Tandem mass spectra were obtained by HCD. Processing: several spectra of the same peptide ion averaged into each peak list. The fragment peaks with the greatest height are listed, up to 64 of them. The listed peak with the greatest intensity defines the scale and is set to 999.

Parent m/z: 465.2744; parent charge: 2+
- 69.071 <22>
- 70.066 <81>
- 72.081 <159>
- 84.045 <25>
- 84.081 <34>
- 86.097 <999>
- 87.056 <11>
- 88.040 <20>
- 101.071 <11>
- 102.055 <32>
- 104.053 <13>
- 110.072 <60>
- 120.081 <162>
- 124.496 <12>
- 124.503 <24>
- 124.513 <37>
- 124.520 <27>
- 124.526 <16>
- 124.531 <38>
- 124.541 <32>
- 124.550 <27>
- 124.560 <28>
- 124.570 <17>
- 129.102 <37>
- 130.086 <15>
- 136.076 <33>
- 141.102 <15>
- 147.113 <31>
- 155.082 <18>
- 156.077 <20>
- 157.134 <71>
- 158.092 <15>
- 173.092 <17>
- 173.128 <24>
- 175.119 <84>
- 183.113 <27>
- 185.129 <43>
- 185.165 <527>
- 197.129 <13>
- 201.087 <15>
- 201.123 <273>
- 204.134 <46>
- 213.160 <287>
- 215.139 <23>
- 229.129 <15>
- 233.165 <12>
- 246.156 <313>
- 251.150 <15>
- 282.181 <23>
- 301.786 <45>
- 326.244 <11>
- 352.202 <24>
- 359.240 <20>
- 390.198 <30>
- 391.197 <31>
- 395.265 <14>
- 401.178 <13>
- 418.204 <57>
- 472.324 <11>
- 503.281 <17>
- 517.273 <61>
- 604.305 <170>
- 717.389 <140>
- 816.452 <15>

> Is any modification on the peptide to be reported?
Modifications to report: none.

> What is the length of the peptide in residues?
It has 9 residues.

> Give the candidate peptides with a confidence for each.
IVISVGDAR
Chance of being right: 99%

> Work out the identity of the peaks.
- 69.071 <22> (unassigned)
- 70.066 <81> (unassigned)
- 72.081 <159> (Imm-V)
- 84.045 <25> (unassigned)
- 84.081 <34> (unassigned)
- 86.097 <999> (Imm-L/I)
- 87.056 <11> (unassigned)
- 88.040 <20> (Imm-D)
- 101.071 <11> (unassigned)
- 102.055 <32> (unassigned)
- 104.053 <13> (unassigned)
- 110.072 <60> (unassigned)
- 120.081 <162> (unassigned)
- 124.496 <12> (unassigned)
- 124.503 <24> (unassigned)
- 124.513 <37> (unassigned)
- 124.520 <27> (unassigned)
- 124.526 <16> (unassigned)
- 124.531 <38> (unassigned)
- 124.541 <32> (unassigned)
- 124.550 <27> (unassigned)
- 124.560 <28> (unassigned)
- 124.570 <17> (unassigned)
- 129.102 <37> (unassigned)
- 130.086 <15> (unassigned)
- 136.076 <33> (unassigned)
- 141.102 <15> (unassigned)
- 147.113 <31> (unassigned)
- 155.082 <18> (unassigned)
- 156.077 <20> (unassigned)
- 157.134 <71> (unassigned)
- 158.092 <15> (y1-NH3)
- 173.092 <17> (unassigned)
- 173.128 <24> (int(IS-CO))
- 175.119 <84> (y1)
- 183.113 <27> (int(IS-H2O))
- 185.129 <43> (unassigned)
- 185.165 <527> (a2)
- 197.129 <13> (unassigned)
- 201.087 <15> (unassigned)
- 201.123 <273> (int(IS))
- 204.134 <46> (unassigned)
- 213.160 <287> (b2)
- 215.139 <23> (unassigned)
- 229.129 <15> (y2-NH3)
- 233.165 <12> (unassigned)
- 246.156 <313> (y2)
- 251.150 <15> (unassigned)
- 282.181 <23> (unassigned)
- 301.786 <45> (unassigned)
- 326.244 <11> (b3)
- 352.202 <24> (unassigned)
- 359.240 <20> (unassigned)
- 390.198 <30> (unassigned)
- 391.197 <31> (unassigned)
- 395.265 <14> (b4-H2O)
- 401.178 <13> (y4-NH3)
- 418.204 <57> (y4)
- 472.324 <11> (unassigned)
- 503.281 <17> (unassigned)
- 517.273 <61> (y5)
- 604.305 <170> (y6)
- 717.389 <140> (y7)
- 816.452 <15> (y8)

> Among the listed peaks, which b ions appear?
b2 and b3.

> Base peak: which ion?
The signal at m/z 86.097 is annotated Imm-L/I: the immonium ion of leucine or isoleucine.